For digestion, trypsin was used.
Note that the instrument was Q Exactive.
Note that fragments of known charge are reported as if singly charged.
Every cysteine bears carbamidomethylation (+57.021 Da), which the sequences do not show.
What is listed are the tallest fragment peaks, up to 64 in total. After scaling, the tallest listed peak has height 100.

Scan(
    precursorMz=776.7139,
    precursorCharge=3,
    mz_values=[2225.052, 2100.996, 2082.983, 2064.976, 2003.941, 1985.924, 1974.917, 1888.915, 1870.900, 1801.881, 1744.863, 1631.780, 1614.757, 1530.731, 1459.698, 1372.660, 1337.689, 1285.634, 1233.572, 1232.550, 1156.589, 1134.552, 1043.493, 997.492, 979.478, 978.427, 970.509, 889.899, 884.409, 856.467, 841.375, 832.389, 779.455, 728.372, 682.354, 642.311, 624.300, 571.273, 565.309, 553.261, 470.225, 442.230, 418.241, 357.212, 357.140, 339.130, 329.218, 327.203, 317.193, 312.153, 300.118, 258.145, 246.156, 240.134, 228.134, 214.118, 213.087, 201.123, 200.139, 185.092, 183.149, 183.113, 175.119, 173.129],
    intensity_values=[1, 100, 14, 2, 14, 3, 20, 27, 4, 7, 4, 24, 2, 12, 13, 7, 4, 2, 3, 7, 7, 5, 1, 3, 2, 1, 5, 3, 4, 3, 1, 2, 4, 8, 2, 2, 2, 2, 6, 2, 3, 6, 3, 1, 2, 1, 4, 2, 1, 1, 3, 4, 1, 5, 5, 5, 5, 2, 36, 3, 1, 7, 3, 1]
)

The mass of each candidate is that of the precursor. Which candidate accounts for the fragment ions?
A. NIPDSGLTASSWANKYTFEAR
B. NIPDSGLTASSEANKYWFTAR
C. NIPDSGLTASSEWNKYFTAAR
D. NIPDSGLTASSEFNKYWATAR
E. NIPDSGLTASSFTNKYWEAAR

NIPDSGLTASSEWNKYFTAAR, listed as C. Per candidate, the matched b and y ions number 15 for A, 16 for B, 22 for C, 17 for D and 16 for E.

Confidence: very strong
Explained peaks:
y1 175.119
internal PD-CO 185.092
a2 200.139
internal PD 213.087
b2 228.134
internal SGL-H2O 240.134
y2 246.156
internal SGL 258.145
internal PDS 300.118
y3 317.193
internal PDSG 357.140
y4 418.241
internal PDSGL 470.225
y5 565.309
internal PDSGLT 571.273
y6 728.372
y7 856.467
y8 970.509
b11 1043.493
y9 1156.589
y10 1285.634
y11 1372.660
y12 1459.698
y13 1530.731
y14-NH3 1614.757
y14 1631.780
y15 1744.863
y16 1801.881
y17-H2O 1870.900
y17 1888.915
y18-H2O 1985.924
y18 2003.941
b19-H2O 2064.976
b19 2082.983
y19 2100.996